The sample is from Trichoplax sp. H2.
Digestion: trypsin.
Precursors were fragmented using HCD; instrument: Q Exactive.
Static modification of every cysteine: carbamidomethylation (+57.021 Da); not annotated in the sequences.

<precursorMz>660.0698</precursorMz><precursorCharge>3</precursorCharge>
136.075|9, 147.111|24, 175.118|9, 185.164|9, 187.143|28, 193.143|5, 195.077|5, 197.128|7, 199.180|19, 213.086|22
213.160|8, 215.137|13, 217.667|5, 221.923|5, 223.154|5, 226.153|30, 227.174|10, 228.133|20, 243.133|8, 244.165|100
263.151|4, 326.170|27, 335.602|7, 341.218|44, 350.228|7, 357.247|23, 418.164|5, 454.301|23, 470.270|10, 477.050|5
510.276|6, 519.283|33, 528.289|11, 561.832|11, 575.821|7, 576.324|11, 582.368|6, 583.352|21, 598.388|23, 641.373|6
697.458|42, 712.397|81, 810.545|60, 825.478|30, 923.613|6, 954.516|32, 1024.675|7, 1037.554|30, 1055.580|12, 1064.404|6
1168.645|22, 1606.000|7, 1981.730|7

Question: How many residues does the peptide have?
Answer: 17 residues in total.

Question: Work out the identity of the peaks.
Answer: 147.111: y1, 185.164: internal LV-28, 187.143: internal TL-28, 197.128: internal TL-18, 199.180: internal LL-28, 213.160: internal LV, 215.137: internal TL, 226.153: y2-18, 227.174: internal LL, 228.133: internal VQ, 243.133: internal EL, 244.165: y2, 341.218: internal LVQ, 357.247: y3, 454.301: internal LLVQ, 470.270: b4, 519.283: b9-18^2, 528.289: b9^2, 575.821: b10-18^2, 576.324: b10-17^2, 583.352: b5, 598.388: y5, 641.373: b11^2, 697.458: y6, 712.397: b6, 810.545: y7, 825.478: b7, 923.613: y8, 954.516: b8, 1024.675: y9, 1037.554: b9-18, 1055.580: b9, 1168.645: b10

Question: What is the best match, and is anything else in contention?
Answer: RIAELELETLLVQLLPK (99%)

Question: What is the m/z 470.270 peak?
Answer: You are looking at b4 at m/z 470.270, which corresponds to the first 4 residues (RIAE), charge 1+.

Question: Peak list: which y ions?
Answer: y1, y2, y3, y5, y6, y7, y8 and y9.

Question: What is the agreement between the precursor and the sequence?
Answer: Using the theoretical m/z of 660.0697, one obtains an error of +0.1 ppm.

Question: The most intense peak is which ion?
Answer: m/z 244.165 is due to y2, that is, the last 2 residues (PK), charge 1+.